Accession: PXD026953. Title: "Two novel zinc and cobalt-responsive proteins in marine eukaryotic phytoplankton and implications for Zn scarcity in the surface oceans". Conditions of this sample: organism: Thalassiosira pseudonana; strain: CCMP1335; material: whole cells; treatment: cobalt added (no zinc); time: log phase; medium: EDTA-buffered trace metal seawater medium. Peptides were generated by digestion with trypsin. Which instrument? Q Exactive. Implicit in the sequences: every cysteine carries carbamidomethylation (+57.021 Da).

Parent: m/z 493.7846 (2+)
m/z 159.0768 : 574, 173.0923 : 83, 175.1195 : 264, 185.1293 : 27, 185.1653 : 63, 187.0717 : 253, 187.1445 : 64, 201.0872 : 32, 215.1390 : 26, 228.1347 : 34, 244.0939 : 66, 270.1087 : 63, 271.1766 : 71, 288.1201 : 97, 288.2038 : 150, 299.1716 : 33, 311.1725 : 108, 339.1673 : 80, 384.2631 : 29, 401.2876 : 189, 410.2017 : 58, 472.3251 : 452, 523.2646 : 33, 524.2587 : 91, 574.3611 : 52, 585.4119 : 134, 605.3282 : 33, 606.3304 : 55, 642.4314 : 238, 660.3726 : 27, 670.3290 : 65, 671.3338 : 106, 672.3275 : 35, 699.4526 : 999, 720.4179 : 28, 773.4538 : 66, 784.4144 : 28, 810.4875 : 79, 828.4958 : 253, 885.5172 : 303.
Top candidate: TGEGGLALLR
Confidence: 99%
PTMs: none
Molecular formula: C42H75N13O14
Theoretical neutral mass: 985.5556 Da
Explained intensity: 79%
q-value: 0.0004
From protein: Uncharacterized protein (THAPSDRAFT_5098, B8C1Y8)
Measured neutral mass: 985.555 Da
Residues whose order the peaks leave open: none
Fragment matches: b2 159.0768 | y1 175.1195 | LA internal 185.1293 | GE internal 187.0717 | GGL internal 228.1347 | GEG internal 244.0939 | b3-H2O 270.1087 | y2-NH3 271.1766 | b3 288.1201 | y2 288.2038 | GGLA internal 299.1716 | y3-NH3 384.2631 | y3 401.2876 | y4 472.3251 | y5 585.4119 | y6 642.4314 | y7 699.4526 | y8-H2O 810.4875 | y8 828.4958 | y9 885.5172